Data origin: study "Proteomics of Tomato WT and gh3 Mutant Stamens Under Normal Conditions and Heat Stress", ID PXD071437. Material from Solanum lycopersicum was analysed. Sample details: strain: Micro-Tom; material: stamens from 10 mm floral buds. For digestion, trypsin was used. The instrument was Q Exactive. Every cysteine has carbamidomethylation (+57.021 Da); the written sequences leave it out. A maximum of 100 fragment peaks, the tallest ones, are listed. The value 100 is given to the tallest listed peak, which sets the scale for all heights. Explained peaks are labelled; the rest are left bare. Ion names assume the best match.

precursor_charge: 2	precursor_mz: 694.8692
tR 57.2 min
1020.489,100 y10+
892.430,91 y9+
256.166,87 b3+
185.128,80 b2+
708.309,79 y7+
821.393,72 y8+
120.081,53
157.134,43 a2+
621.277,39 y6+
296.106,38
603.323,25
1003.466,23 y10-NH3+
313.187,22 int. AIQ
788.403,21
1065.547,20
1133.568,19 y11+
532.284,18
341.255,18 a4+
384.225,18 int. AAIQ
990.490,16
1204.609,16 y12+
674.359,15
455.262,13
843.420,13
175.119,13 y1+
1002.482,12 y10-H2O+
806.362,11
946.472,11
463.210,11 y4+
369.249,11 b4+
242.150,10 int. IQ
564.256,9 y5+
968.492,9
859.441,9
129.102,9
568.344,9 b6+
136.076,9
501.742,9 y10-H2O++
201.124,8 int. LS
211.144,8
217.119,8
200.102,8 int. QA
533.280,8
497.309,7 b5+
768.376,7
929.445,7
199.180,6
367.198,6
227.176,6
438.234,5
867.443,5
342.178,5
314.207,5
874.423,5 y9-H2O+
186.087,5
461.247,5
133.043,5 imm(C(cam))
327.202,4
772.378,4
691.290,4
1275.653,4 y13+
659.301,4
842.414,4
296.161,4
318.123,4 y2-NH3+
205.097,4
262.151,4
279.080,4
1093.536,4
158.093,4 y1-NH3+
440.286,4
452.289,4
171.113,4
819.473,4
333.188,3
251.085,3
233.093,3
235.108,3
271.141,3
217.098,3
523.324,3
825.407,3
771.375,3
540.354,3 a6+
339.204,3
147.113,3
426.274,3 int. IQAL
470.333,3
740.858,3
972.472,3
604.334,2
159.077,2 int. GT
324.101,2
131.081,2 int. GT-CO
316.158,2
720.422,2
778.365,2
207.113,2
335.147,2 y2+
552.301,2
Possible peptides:
  IAAIQALSGTGACR (confidence 99%)
Modifications: only the fixed ones | Molecular formula: C57H101N19O19S | Theoretical neutral mass: 1387.7242 Da | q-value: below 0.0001 | Measured neutral mass: 1387.724 Da | Stretches of unproven order: G11-A12